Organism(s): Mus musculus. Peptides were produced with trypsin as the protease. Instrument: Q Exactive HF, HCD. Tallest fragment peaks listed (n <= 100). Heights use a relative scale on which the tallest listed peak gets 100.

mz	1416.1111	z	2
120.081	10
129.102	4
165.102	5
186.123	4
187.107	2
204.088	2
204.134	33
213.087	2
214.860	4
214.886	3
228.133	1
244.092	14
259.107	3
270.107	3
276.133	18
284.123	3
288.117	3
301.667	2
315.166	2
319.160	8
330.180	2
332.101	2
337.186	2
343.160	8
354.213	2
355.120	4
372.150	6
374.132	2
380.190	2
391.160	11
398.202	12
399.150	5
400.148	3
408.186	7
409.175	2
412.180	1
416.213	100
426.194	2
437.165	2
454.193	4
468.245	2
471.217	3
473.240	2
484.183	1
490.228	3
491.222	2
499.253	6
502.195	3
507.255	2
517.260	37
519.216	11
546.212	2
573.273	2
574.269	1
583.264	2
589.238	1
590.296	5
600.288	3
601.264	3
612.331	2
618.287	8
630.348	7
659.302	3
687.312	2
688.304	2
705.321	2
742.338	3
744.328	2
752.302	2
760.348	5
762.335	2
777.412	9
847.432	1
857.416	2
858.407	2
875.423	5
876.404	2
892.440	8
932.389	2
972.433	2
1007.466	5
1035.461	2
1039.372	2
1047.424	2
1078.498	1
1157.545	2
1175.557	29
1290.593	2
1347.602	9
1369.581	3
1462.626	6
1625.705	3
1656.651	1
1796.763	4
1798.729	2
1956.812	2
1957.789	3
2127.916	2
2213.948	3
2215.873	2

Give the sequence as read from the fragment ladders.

The precursor is at m/z 1416.1111, its charge is 2+, and its neutral mass is 2830.208 Da.

y ions in order from the C-terminus, measured from water plus a proton (19.018):
y2 204.134: +185.116 = a gap that could be G + K
y3 319.160: +115.026 = D
y4 416.213: +97.053 = P
y5 517.260: +101.047 = T
y6 630.348: +113.088 = L/I
y7 777.412: +147.064 = F
y8 892.440: +115.028 = D
y9 1007.466: +115.026 = D
y10 1078.498: +71.032 = A
y11 1175.557: +97.059 = P
y12 1290.593: +115.036 = D
y13 1347.602: +57.009 = G
y14 1462.626: +115.024 = a gap consistent with D
y15 1625.705: +163.079 = Y
y17 1796.763: +171.058 = a gap that could be G + N
Last y ion to whole peptide (MH+): 1034.45 = an unassigned stretch

b-ion ladder, read starting at the N-terminus, from a single proton (1.007):
b2 276.133: +275.126 = a gap that could be F + Q, or K + M(+15.99)
b3 391.160: +115.027 = D
b4 519.216: +128.056 = Q
b5 618.287: +99.071 = V
b6 705.321: +87.034 = S
b7 762.335: +57.014 = G
b8 875.423: +113.088 = L/I
b9 1035.461: +160.038 = C(+57.02)
b? 1369.581: +334.120 = an unassigned stretch
b? 1656.651: +287.070 = an unassigned stretch

That gives {275.126}DQVSGLC(cam){171.058}Y{115.024}GDPADDFLTPD{185.116}; these steps do not settle the rest. Any L could be I.

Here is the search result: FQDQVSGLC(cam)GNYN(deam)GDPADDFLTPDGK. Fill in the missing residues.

275.126: FQ, 275.127 by calculation
171.058: GN, 171.064 by calculation
115.024: N(deam), 115.027 by calculation
185.116: GK, 185.116 by calculation
Its calculated mass is 2830.203 Da, and the precursor gives 2830.208.

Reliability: 99%
What each peak is: 416.213 is y4 | 517.260 is y5 | 204.134 is y2 | 1175.557 is y11 | 276.133 is b2 | 244.092 is internal QD | 398.202 is y4-H2O | 519.216 is b4 | 391.160 is b3 | 120.081 is imm F | 777.412 is y7 | 1347.602 is y13 | 618.287 is b5 | 892.440 is y8 | 319.160 is y3 | 343.160 is internal DQV | 630.348 is y6 | 1462.626 is y14 | 499.253 is y5-H2O | 372.150 is internal QDQ | 875.423 is b8 | 1007.466 is y9 | 590.296 is a5 | 399.150 is internal DPAD | 129.102 is y1-H2O | 1796.763 is y17 | 186.123 is y2-H2O | 601.264 is b5-NH3 | 270.107 is internal GDP | 502.195 is b4-NH3 | 659.302 is internal PADDFL | 259.107 is b2-NH3 | 471.217 is internal QDQV | 1625.705 is y15 | 284.123 is internal DPA | 1369.581 is b12 | 491.222 is a4 | 1157.545 is y11-H2O | 213.087 is internal DP | 705.321 is b6 | 857.416 is b8-H2O | 374.132 is b3-NH3 | 687.312 is b6-H2O | 1035.461 is b9 | 1290.593 is y12 | 332.101 is internal C(cam)GN | 744.328 is b7-H2O | 762.335 is b7 | 187.107 is y2-NH3 | 612.331 is y6-H2O | 315.166 is internal QVS | 847.432 is a8 | 1656.651 is b15 | 228.133 is internal QV | 1078.498 is y10